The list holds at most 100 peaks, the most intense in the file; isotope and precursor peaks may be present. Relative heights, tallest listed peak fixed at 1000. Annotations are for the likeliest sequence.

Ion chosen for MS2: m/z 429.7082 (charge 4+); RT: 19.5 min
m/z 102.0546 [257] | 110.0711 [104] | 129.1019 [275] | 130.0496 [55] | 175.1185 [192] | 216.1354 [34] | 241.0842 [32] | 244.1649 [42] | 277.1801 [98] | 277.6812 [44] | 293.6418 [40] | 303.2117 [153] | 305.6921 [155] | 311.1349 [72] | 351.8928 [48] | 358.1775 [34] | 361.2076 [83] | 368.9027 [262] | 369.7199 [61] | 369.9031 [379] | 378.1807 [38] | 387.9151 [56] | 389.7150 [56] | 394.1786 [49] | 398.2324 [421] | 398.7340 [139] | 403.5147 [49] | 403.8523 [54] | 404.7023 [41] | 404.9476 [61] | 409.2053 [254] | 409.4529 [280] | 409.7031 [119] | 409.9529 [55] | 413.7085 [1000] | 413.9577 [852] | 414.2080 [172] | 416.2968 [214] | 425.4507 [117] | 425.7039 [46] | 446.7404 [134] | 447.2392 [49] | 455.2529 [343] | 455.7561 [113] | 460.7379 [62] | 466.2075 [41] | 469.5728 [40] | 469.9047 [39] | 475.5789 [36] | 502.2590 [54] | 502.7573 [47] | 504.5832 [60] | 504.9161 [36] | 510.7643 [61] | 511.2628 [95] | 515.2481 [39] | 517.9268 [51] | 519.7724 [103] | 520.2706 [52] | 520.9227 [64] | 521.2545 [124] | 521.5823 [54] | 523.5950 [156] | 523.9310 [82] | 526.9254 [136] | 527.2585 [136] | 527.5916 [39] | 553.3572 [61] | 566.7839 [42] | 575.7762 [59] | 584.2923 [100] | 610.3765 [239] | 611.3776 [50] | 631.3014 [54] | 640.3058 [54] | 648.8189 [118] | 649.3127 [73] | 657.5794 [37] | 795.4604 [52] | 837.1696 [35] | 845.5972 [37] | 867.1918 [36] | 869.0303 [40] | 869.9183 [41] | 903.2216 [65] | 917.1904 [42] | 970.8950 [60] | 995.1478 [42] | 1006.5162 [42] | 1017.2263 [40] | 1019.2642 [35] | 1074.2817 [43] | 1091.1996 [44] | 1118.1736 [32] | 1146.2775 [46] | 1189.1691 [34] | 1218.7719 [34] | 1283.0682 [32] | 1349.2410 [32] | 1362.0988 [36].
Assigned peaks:
175.1185,y1 +R
303.2117,y2 +K
416.2968,y3 +L
553.3572,y4 +H
277.1801,y4 2+
610.3765,y5 +G
305.6921,y5 2+
369.7199,y6 2+ +Q
795.4604,y7 +G
398.2324,y7 2+
455.2529,y8 2+ +N
519.7724,y9 2+ +E
584.2923,y10 2+ +E
648.8189,y11 2+ +E
475.5789,y12 3+ +K
504.5832,y13 3+ +S
523.5950,y14 3+ +G
361.2076,y6-NH3 2+
389.7150,y7-NH3 2+
446.7404,y8-NH3 2+
510.7643,y9-H2O 2+
511.2628,y9-NH3 2+
575.7762,y10-NH3 2+
640.3058,y11-NH3 2+
413.7085,precursor-CH4SO 4+
425.4507,precursor-NH3 4+
102.0546,imm. E
110.0711,imm. H
277.6812,y4 2+ 13C
398.7340,y7 2+ 13C
413.9577,precursor-CH4SO 4+ 13C
414.2080,precursor-CH4SO 4+ 13C2
425.7039,precursor-NH3 4+ 13C
447.2392,y8-NH3 2+ 13C
455.7561,y8 2+ 13C
504.9161,y13 3+ 13C
520.2706,y9 2+ 13C
523.9310,y14 3+ 13C
611.3776,y5 13C
Ranking:
1. M[+15.9949]GSKEEENGQGHLKR	very strong
Mods: oxidation on M1; Molecular formula: C68H114N24O26S; Monoisotopic mass: 1714.8057 Da; Precursor mass error: -1.2 ppm; Explained intensity: 59%; Cleavages seen: 14 of 14; Protein: Phosphorylated adapter RNA export protein (PHAX, Q9H814); Species: Homo sapiens

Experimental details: The material is from Homo sapiens. Protease: trypsin. For these spectra the fragmentation method was HCD.